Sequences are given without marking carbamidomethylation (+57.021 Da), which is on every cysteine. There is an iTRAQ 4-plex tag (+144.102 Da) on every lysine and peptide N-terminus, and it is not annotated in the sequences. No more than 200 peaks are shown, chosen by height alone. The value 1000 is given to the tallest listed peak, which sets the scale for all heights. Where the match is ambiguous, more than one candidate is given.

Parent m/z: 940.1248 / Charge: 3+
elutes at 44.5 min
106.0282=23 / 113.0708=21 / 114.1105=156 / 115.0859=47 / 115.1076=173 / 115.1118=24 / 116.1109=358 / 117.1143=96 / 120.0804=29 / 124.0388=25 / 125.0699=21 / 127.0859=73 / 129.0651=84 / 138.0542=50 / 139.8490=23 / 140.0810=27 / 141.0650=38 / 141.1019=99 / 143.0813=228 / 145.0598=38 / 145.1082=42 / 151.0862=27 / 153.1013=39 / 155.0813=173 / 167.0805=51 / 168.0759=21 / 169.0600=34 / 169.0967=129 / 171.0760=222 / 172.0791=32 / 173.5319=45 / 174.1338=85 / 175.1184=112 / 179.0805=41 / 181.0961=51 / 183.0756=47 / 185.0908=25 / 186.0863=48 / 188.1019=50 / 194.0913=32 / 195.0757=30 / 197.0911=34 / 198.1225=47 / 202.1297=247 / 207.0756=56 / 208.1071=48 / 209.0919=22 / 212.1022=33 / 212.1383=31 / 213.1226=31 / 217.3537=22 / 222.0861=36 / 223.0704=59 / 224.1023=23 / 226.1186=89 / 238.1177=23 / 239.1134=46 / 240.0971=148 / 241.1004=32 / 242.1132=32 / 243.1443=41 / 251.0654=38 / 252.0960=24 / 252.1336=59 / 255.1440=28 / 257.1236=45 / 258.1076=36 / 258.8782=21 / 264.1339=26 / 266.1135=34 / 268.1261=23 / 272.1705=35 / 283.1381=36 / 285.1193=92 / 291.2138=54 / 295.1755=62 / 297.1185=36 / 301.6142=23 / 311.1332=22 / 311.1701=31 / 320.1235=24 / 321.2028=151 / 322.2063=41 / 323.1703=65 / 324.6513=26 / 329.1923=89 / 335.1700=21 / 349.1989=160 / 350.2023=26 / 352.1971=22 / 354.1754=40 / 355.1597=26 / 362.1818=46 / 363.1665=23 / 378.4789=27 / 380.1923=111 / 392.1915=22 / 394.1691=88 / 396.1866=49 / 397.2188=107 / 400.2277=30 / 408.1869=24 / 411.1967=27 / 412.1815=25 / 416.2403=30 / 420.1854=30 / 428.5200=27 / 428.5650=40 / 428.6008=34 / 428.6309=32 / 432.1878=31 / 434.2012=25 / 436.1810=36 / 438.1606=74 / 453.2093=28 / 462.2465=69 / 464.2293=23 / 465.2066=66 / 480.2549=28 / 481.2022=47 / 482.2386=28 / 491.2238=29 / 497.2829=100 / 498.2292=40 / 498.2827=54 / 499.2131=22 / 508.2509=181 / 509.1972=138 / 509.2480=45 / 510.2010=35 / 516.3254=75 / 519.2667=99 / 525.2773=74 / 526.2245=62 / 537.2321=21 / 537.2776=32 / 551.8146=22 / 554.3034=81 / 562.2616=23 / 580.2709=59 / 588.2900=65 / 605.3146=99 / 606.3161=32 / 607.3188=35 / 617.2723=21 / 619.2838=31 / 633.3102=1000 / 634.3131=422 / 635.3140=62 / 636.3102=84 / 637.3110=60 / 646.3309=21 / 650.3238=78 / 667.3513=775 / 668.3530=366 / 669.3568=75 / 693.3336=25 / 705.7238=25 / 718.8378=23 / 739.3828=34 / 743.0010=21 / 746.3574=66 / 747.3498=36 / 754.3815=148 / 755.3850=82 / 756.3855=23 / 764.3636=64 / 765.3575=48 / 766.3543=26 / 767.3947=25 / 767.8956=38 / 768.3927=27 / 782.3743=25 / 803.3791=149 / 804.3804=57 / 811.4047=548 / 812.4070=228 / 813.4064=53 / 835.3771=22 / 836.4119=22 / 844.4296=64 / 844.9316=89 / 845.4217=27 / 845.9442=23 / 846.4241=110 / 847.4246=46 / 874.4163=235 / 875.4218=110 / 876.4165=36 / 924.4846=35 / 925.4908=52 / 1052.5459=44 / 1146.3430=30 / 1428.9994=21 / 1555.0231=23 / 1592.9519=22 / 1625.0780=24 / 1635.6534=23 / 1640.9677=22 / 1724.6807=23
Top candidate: GFP[Oxidation]GNP[Oxidation]GAP[Oxidation]GSPGPAGQQGAIGSP[Oxidation]GPAGPR [moderate, 65%]; else GFP[Oxidation]GNP[Oxidation]GAPGSP[Oxidation]GPAGQQGAIGSP[Oxidation]GPAGPR [very weak, 10%]
The doubt is over which residue is modified.
Precursor neutral mass: 2817.353 Da
Labelled peaks under the best match:
b5	633.3102
y7	667.3513
y9	811.4047
b5+i	634.3131
y7+i	668.3530
tag reporter	116.1109
b1	202.1297
b8	874.4163
y9+i	812.4070
int. P[Oxidation]G-CO	143.0813
int. P[Oxidation]G	171.0760
int. PGPAGQ	508.2509
tag reporter	115.1076
int. PG	155.0813
b2	349.1989
tag reporter	114.1105
a2	321.2028
b7	803.3791
int. P[Oxidation]GS-H2O	240.0971
y8	754.3815
int. PA	169.0967
y1	175.1184
int. PGPAG	380.1923
b8+i	875.4218
a8	846.4241
y5	497.2829
a5	605.3146
b4	519.2667
int. PA-CO	141.1019
tag reporter	117.1143
int. P[Oxidation]GN	285.1193
y3	329.1923
int. GPA	226.1186
y19²⁺+i	844.9316
a1	174.1338
int. GA	129.0651
y8+i	755.3850
y6	554.3034
y7-NH3	650.3238
y7+2i	669.3568
int. PG-CO	127.0859
b3	462.2465
b6	746.3574
int. PGPA	323.1703
y19²⁺	844.4296
b5+2i	635.3140
int. P[Oxidation]GNP[Oxidation]GA	526.2245
int. PGP	252.1336
b7+i	804.3804
y5+i	498.2827
y9+2i	813.4064
int. P[Oxidation]GPAG	396.1866
int. GQ	186.0863
a8+i	847.4246
int. QQ	257.1236
y12	1052.5459
intact tag	145.1082
a2+i	322.2063
int. PAGQ	354.1754
int. GS	145.0598
y17²⁺+i	767.8956
int. GPAG	283.1381
int. P[Oxidation]GS	258.1076
y10	924.4846
y2	272.1705
int. P[Oxidation]GA	242.1132
a5+i	606.3161
int. P[Oxidation]GS-H2O+i	241.1004
int. P[Oxidation]G+i	172.0791
y6-NH3	537.2776
int. FP[Oxidation]GN	432.1878
y4	400.2277
Imm-F	120.0804
int. PAGQQ	482.2386
y5-NH3	480.2549
y2-NH3	255.1440
y17²⁺+2i	768.3927
b2+i	350.2023
int. P[Oxidation]GAP[Oxidation]	355.1597
y17²⁺	767.3947
int. AP[Oxidation]	185.0908
int. P[Oxidation]GAP[Oxidation]G	412.1815
tag reporter	115.1118
int. P[Oxidation]GP	268.1261
y8+2i	756.3855
int. P[Oxidation]GAP[Oxidation]GS	499.2131

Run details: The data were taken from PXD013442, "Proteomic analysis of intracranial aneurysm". Species: Homo sapiens. The sample: material: brain vessel tissue; groups in itraq mix: control and three intracranial aneurysm subgroups (pooled). Cleavage enzyme: trypsin. Spectra from LTQ Orbitrap, fragmentation method HCD.